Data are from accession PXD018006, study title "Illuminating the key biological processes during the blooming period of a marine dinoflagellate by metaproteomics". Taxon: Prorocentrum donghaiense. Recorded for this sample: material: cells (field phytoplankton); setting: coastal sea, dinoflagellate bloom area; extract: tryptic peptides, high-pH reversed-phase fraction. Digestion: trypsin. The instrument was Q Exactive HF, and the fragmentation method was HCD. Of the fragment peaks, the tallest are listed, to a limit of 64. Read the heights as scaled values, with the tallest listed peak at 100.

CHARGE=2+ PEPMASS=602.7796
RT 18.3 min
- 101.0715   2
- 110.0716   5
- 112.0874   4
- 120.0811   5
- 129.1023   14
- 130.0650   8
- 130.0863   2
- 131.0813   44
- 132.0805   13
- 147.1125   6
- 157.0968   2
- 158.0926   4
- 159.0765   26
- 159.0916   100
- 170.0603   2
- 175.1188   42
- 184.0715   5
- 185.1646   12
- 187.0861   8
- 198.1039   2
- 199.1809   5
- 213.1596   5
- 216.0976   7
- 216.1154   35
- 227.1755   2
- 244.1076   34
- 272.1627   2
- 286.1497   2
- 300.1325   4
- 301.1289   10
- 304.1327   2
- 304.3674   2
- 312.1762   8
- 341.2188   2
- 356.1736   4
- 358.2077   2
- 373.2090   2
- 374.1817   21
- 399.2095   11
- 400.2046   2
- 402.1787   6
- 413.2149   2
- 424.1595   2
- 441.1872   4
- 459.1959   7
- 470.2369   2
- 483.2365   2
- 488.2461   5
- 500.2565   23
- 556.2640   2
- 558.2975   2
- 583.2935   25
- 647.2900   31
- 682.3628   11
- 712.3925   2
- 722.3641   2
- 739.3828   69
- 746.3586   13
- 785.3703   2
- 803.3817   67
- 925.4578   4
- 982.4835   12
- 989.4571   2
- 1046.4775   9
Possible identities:
- SAGWGVM[Oxidation]TSHR | 0.99
Mods: oxidation on M7 | Chemical formula: C50H77N17O16S | Intensity explained: 81% | Bonds covered: 9 of 10 | Order not fixed by the main ion series: S1-A2
Fragment annotation: 110.0716 (imm H); 112.0874 (imm R-NH3); 129.1023 (internal-GV-CO); 131.0813 (a2+); 157.0968 (internal-GV); 158.0926 (y1-NH3+); 159.0765 (b2+); 159.0916 (imm W); 175.1188 (y1+); 216.0976 (b3+); 244.1076 (internal-GW); 301.1289 (internal-GWG); 304.1327 (internal-GVM[Oxidation]); 312.1762 (y2+); 374.1817 (a4+); 399.2095 (y3+); 402.1787 (b4+); 441.1872 (b5-H2O+); 459.1959 (b5+); 483.2365 (y4-NH3+); 500.2565 (y4+); 583.2935 (y5-CH4SO+); 647.2900 (y5+); 682.3628 (y6-CH4SO+); 739.3828 (y7-CH4SO+); 746.3586 (y6+); 785.3703 (y7-H2O+); 803.3817 (y7+); 925.4578 (y8-CH4SO+); 982.4835 (y9-CH4SO+); 989.4571 (y8+); 1046.4775 (y9+)